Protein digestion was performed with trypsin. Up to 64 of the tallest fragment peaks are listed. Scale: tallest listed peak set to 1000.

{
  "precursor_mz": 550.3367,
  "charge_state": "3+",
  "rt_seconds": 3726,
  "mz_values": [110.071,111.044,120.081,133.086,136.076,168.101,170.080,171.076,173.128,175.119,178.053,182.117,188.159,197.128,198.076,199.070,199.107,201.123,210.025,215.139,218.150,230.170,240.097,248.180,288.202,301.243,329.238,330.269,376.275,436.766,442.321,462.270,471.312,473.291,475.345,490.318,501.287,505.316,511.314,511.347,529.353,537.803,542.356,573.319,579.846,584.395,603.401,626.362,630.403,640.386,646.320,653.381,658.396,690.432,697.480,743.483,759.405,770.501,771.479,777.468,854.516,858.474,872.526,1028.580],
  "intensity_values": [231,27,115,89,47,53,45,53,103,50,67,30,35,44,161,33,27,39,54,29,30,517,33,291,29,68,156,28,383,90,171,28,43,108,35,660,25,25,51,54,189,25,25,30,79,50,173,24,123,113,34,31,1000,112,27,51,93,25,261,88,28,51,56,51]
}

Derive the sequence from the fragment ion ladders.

The precursor at m/z 550.3367 with charge 3+ has a neutral mass of 1647.988 Da.

Start at 19.018 (water plus a proton) and follow the y series from the C-terminus:
y1 376.275: +357.257 = K(+229.16)
y2 490.318: +114.043 = N
y3 603.401: +113.083 = L/I
y4 690.432: +87.031 = S
y5 777.468: +87.036 = S
Last y -> MH+ (whole peptide): 871.53 = a gap that this step does not resolve

b series, N-terminal end first, starting from the mass of a proton (1.007):
b1 329.238: +328.231 = V with the terminal +229.16
b2 442.321: +113.083 = L/I
b3 529.353: +87.032 = S
b4 658.396: +129.043 = E
b5 771.479: +113.083 = L/I
b6 872.526: +101.047 = T

(tmt)-VLSEITSSLNK(tmt) is the matched peptide, and its calculated mass is 1647.981 Da. Note that the steps do not separate L from I.

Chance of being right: 0.99
Assigned peaks: 658.396 = b4; 490.318 = y2; 230.170 = tag ion; 376.275 = y1; 771.479 = b5; 529.353 = b3; 603.401 = y3; 442.321 = b2; 329.238 = b1; 630.403 = a4; 640.386 = b4-H2O; 690.432 = y4; 473.291 = y2-NH3; 173.128 = int(LS-CO); 777.468 = y5; 301.243 = a1; 872.526 = b6; 511.347 = b3-H2O; 743.483 = a5; 1028.580 = b8-H2O; 197.128 = int(IT-H2O); 201.123 = int(LS); 215.139 = int(IT); 854.516 = b6-H2O